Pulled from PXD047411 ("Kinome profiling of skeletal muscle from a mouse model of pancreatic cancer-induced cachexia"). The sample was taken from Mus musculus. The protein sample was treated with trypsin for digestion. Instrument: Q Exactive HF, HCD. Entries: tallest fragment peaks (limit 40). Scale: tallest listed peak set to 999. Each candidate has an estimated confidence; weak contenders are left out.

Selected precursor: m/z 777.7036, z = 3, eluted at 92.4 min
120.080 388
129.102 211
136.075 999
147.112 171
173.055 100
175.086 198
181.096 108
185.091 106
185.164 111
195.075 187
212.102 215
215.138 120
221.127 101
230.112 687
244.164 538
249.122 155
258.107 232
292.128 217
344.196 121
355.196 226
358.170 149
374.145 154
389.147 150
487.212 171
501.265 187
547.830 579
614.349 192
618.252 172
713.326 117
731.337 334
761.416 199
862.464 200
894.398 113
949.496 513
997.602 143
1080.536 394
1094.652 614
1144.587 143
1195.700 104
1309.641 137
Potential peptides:
1) TQQEMLYQTQMSTFIQEPK [99%]
Molecular formula: C101H159N25O34S2 | Error: -1.4 ppm | Bond coverage: 15 of 18 | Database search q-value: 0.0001 | Order not shown by the fragments: T1-Q2, T9-Q10, Q16-E17
What each peak is: 120.080 F immonium, 129.102 y(1)-H2O, 136.075 Y immonium, 147.112 y(1), 212.102 b(2)-H2O, 221.127 internal TF-CO, 230.112 b(2), 244.164 y(2), 249.122 internal TF, 258.107 internal QE, 292.128 internal YQ, 355.196 y(3)-H2O, 358.170 b(3), 389.147 internal QEM, 487.212 b(4), 501.265 y(4), 614.349 y(5), 618.252 b(5), 713.326 b(6)-H2O, 731.337 b(6), 761.416 y(6), 862.464 y(7), 894.398 b(7), 949.496 y(8), 1080.536 y(9), 1309.641 y(11)